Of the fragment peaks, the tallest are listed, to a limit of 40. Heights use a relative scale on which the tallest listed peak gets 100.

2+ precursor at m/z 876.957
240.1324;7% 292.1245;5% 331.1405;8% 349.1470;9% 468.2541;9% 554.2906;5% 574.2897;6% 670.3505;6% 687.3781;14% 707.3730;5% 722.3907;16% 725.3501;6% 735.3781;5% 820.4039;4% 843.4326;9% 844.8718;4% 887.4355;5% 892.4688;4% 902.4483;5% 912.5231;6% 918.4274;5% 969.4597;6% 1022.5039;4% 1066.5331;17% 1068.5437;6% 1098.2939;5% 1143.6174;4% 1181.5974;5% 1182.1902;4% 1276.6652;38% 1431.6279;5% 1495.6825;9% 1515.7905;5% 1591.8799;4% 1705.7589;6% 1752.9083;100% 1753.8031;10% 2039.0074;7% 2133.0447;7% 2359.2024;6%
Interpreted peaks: 1276.6652 [y11], 1066.5331 [y9], 687.3781 [b6], 349.1470 [b3], 331.1405 [b3-H2O], 969.4597 [y8], 574.2897 [b5], 670.3505 [b6-NH3], 1515.7905 [y13-NH3], 707.3730 [y6]
Likeliest peptide: YGQKPLPFDSLNAFR (prob. 0.90)
Calculated monoisotopic mass: 1751.8995 Da
Share of listed intensity explained: 29%
Backbone bonds with an ion: 6 of 14
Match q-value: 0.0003
Protein: Sperm microtubule inner protein 8 (Spmip8, Q6IMH0)
Taxon: Mus musculus
Observed mass: 1751.899 Da

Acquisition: The sample comes from Mus musculus. Recorded for this sample: material: sperm from caudal epididymis; time: 8 weeks old; multiplexed genotypes: Tmem232 knockout and wild type. Proteolysis was carried out with trypsin. The data come from timsTOF Pro. Fragment peaks have been charge-reduced to 1+ wherever their charge could be determined.